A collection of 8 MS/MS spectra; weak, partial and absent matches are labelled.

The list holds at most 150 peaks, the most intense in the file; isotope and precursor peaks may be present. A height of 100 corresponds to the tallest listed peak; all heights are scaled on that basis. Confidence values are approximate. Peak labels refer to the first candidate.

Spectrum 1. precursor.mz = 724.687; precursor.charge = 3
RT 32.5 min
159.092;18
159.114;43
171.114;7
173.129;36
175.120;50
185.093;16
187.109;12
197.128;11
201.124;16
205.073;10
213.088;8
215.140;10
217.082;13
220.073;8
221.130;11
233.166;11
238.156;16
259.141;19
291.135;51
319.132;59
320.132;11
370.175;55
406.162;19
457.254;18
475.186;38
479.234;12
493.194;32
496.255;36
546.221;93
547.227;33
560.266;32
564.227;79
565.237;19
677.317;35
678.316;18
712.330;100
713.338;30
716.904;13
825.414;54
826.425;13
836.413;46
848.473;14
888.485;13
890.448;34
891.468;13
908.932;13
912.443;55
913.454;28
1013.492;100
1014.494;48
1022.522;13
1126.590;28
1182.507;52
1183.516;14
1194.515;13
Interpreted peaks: 175.120: y1, 496.255: y4, 712.330: y6, 825.414: y7, 912.443: y8, 1013.492: y9, 1126.590: y10, 319.132: b2, 406.162: b3, 493.194: b4, 564.227: b5, 677.317: b6, 479.234: y4-NH3, 475.186: b4-H2O, 546.221: b5-H2O, 291.135: a2, 173.129: SL-CO internal, 185.093: PS internal, 197.128: LT-H2O internal, 201.124: SL internal, 215.140: LT internal, 217.082: ES internal, 370.175: PSGQ internal, 547.227: b5-H2O 13C, 678.316: b6 13C, 713.338: y6 13C, 913.454: y8 13C, 1014.494: y9 13C
Proposed sequence: (+26)-YESSALPSGQLTSLSEYASR [0.90]

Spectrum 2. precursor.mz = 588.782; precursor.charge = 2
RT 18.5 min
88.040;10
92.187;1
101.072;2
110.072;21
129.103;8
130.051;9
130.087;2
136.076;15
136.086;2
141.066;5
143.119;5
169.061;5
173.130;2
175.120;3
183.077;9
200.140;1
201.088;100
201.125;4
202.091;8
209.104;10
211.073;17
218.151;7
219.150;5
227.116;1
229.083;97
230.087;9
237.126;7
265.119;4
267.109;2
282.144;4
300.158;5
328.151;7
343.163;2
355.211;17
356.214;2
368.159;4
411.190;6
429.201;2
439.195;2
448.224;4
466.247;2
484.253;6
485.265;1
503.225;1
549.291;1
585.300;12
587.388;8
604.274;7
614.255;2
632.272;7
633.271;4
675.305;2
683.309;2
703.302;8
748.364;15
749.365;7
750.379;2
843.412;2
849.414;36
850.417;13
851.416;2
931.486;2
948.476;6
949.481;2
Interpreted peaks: 218.151: y2, 355.211: y3, 484.253: y4, 585.300: y5, 748.364: y6, 849.414: y7, 948.476: y8, 229.083: b2, 328.151: b3, 429.201: b4, 129.103: y1-H2O, 130.087: y1-NH3, 200.140: y2-H2O, 201.125: y2-NH3, 466.247: y4-H2O, 211.073: b2-H2O, 411.190: b4-H2O, 675.305: b6-H2O, 130.051: a1, 201.088: a2, 300.158: a3, 209.104: HA internal, 237.126: TY-CO internal, 265.119: TY internal, 267.109: EH internal, 368.159: TEH internal, 439.195: TEHA internal, 88.040: Imm-D, 110.072: Imm-H, 136.076: Imm-Y, 202.091: a2 13C, 230.087: b2 13C, 356.214: y3 13C, 749.365: y6 13C, 850.417: y7 13C, 851.416: y7 13C2, 949.481: y8 13C
Proposed sequence: (ac)-DAVTYTEHAK [0.80]

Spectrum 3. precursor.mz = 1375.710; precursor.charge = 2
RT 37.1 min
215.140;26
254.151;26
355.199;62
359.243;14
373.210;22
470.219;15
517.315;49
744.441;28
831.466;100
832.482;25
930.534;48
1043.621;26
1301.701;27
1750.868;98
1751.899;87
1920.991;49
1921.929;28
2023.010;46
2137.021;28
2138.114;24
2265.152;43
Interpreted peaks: 359.243: y3, 517.315: y5, 744.441: y7, 831.466: y8, 930.534: y9, 1043.621: y10, 1301.701: y12, 1750.868: y16, 1920.991: y18, 2137.021: y20, 2265.152: y21, 373.210: b4, 254.151: b3-H2O, 355.199: b4-H2O, 215.140: TI internal
Proposed sequence: GTITIQDTGIGM(diox)TQEELVSNLGTIAR [0.35]

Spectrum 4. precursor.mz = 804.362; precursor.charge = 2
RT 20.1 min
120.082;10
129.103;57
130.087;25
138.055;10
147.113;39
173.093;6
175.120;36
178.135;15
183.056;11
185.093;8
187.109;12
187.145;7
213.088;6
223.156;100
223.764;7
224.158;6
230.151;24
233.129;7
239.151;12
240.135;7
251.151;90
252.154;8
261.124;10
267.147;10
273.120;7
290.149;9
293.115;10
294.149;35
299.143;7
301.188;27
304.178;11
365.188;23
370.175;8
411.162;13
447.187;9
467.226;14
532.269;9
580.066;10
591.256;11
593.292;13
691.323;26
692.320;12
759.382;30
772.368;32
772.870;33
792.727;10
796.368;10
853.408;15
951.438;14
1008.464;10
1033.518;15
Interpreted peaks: 147.113: y1, 294.149: y2, 365.188: y3, 251.151: b2, 691.323: b6, 951.438: b8, 129.103: y1-H2O, 130.087: y1-NH3, 230.151: y2-CH4SO, 301.188: y3-CH4SO, 593.292: y5-CH4SO, 853.408: y7-CH4SO, 304.178: b3-H2O, 223.156: a2, 772.368: p-CH4SO^2, 185.093: SP internal, 233.129: PY-CO internal, 261.124: PY internal, 293.115: YE internal, 467.226: LAEH(ox) internal, 224.158: a2 13C, 252.154: b2 13C, 692.320: b6 13C, 772.870: p-CH4SO^2 13C
Proposed sequence: HLAEH(ox)SPYYEAM(ox)K [0.55]

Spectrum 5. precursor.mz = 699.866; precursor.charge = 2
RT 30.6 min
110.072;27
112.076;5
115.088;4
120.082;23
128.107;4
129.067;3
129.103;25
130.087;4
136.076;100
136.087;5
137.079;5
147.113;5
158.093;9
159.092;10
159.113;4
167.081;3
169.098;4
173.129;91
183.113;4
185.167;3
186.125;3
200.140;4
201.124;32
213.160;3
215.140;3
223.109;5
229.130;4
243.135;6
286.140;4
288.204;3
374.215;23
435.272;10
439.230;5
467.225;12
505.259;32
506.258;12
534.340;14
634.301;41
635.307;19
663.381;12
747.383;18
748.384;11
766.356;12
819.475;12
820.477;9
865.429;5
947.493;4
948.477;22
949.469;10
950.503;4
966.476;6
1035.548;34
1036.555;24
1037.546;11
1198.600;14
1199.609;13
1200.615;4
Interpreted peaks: 288.204: y2, 435.272: y3, 534.340: y4, 663.381: y5, 819.475: y6, 1035.548: y8, 1198.600: y9, 201.124: b2, 158.093: y1-NH3, 183.113: b2-H2O, 173.129: a2, 286.140: EK(fo) internal, 120.082: Imm-F, 136.076: Imm-Y, 137.079: Imm-Y 13C, 820.477: y6 13C, 1036.555: y8 13C, 1199.609: y9 13C, 1200.615: y9 13C2
Proposed sequence: SLYSEK(fo)EVFIR [0.90]

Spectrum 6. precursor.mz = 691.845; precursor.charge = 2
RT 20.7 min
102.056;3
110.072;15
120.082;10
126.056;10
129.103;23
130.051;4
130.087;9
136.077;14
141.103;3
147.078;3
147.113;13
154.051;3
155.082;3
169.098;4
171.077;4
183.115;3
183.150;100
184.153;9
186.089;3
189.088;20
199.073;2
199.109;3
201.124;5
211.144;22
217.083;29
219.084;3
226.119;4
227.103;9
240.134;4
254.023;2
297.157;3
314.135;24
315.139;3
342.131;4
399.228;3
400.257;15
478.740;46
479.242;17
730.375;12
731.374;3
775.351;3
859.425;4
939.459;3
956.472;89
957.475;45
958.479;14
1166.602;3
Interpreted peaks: nothing assigned
Proposed sequence: none found

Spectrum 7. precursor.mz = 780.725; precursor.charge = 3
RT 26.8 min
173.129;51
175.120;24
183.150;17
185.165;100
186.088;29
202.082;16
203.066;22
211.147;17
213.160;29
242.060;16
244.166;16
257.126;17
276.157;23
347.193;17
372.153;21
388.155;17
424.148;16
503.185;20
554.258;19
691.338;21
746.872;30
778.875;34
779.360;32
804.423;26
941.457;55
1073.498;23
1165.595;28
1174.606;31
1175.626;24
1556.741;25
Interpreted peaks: 276.157: y2, 347.193: y3, 691.338: y6, 804.423: y7, 941.457: y8, 1556.741: y13, 778.875: y13^2, 213.160: b2, 1165.595: y10-H2O, 746.872: y13-CH4SO^2, 185.165: a2, 183.150: LP-CO internal, 186.088: GQ internal, 203.066: SD internal, 211.147: LP internal, 257.126: GQA internal, 372.153: DGQA internal, 503.185: PEM(ox)E internal
Proposed sequence: LVSDGQALPEM(ox)EIHLQTN(deam)AEK [0.75] or LVSDGQALPEM(ox)EIHLQ(deam)TNAEK [0.05]

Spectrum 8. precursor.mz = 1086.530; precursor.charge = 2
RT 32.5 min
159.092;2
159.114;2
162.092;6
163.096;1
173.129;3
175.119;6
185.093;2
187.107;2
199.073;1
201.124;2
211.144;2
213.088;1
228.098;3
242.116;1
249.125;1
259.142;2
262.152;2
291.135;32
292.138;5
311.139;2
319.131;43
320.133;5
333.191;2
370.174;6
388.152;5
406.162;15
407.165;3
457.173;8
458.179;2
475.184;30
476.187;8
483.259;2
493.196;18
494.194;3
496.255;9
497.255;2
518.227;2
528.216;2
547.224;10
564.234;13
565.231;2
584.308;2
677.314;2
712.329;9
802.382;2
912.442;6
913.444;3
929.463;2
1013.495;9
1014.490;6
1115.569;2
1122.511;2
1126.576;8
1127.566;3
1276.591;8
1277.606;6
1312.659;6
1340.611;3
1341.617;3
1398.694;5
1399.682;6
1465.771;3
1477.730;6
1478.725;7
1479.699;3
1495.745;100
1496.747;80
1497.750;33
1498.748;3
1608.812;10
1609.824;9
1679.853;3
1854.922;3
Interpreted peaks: 175.119: y1, 262.152: y2, 333.191: y3, 496.255: y4, 712.329: y6, 912.442: y8, 1013.495: y9, 1126.576: y10, 1398.694: y13, 1495.745: y14, 1608.812: y15, 1679.853: y16, 319.131: b2, 406.162: b3, 493.196: b4, 564.234: b5, 677.314: b6, 1477.730: y14-H2O, 1478.725: y14-NH3, 388.152: b3-H2O, 475.184: b4-H2O, 162.092: a1, 291.135: a2, 173.129: SL-CO internal, 185.093: PS internal, 201.124: SL internal, 211.144: LP internal, 242.116: PSG internal, 370.174: PSGQ internal, 483.259: PSGQL internal, 584.308: PSGQLT internal, 163.096: a1 13C, 292.138: a2 13C, 320.133: b2 13C, 407.165: b3 13C, 476.187: b4-H2O 13C, 497.255: y4 13C, 913.444: y8 13C, 1014.490: y9 13C, 1496.747: y14 13C, 1497.750: y14 13C2, 1498.748: y14 13C3, 1609.824: y15 13C
Proposed sequence: (+26)-YESSALPSGQLTSLSEYASR [0.90]

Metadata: Derived from Homo sapiens. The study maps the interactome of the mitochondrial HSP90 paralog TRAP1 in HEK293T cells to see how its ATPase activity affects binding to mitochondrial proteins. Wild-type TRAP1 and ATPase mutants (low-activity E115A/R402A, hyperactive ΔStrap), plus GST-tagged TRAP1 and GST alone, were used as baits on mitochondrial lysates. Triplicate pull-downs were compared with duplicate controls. Experimental condition: strain: HEK293T; material: mitochondrial lysate pull-down; treatment: bait: TRAP1 E115A/R402A (low ATPase). Digested with trypsin. MS/MS on Q Exactive, fragmentation by HCD.